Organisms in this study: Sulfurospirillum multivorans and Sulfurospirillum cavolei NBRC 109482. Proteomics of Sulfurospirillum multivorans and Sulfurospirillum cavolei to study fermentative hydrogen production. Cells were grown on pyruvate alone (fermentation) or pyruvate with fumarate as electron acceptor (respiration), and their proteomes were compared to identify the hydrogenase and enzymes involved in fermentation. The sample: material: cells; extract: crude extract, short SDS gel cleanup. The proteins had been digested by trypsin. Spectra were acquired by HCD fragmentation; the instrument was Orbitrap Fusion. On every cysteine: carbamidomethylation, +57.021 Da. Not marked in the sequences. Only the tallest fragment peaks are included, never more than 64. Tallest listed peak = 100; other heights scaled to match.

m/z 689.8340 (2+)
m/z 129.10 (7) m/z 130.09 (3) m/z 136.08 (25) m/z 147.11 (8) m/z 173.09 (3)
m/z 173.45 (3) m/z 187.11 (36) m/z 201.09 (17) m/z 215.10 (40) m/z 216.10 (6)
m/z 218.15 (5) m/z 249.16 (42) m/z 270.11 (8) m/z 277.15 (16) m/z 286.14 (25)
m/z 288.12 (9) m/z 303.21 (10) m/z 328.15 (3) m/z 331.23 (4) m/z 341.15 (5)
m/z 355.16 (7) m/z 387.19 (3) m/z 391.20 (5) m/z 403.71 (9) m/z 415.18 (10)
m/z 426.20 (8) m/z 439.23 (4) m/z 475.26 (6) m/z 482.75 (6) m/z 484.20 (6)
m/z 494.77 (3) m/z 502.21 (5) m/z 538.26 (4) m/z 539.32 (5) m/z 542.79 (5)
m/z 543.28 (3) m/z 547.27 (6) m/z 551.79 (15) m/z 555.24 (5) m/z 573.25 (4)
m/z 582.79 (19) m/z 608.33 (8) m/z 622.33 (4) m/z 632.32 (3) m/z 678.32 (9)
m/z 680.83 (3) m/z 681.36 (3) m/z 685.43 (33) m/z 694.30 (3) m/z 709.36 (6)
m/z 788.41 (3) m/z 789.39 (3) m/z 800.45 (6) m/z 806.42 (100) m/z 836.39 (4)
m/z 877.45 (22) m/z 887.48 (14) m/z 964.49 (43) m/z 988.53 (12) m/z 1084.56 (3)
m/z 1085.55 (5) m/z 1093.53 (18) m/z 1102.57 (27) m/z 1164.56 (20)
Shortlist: {"DVAESAPSFGDRK": "firm, 99%"}
Modifications: none; Matched intensity: 63%; Protein match: Delta-aminolevulinic acid dehydratase (hemB, A0AA86DXA6); Location: 205-217; Measured neutral mass: 1377.653 Da; Residues whose order the peaks leave open: G10-D11
Annotated peaks:
  806.42 y7
  964.49 y9
  215.10 b2
  187.11 a2
  286.14 b3
  877.45 y8
  1164.56 y11
  582.79 y11 2+
  1093.53 y10
  201.09 int. AE
  303.21 y2
  415.18 b4
  288.12 int. AES
  403.71 y7 2+
  147.11 y1
  270.11 int. AES-H2O
  129.10 y1-H2O
  484.20 b5-H2O
  709.36 y6
  475.26 y4
  482.75 y9 2+
  547.27 y10 2+
  502.21 b5
  555.24 b6-H2O
  439.23 y8 2+
  622.33 y5
  538.26 y10-H2O 2+
  573.25 b6
  788.41 y7-H2O
  387.19 a4
  680.83 parent-H2O 2+
  173.09 int. AE-CO
  789.39 y7-NH3
  130.09 y1-NH3
  632.32 y12 2+
Likely co-fragmented peptide: YLNTSDPKELAK (2+), giving y2 218.15, b2 277.15, y3 331.23, b3 391.20, y6 685.43, b6 694.30, y7 800.45, y8 887.48, y9 988.53, y10 1102.57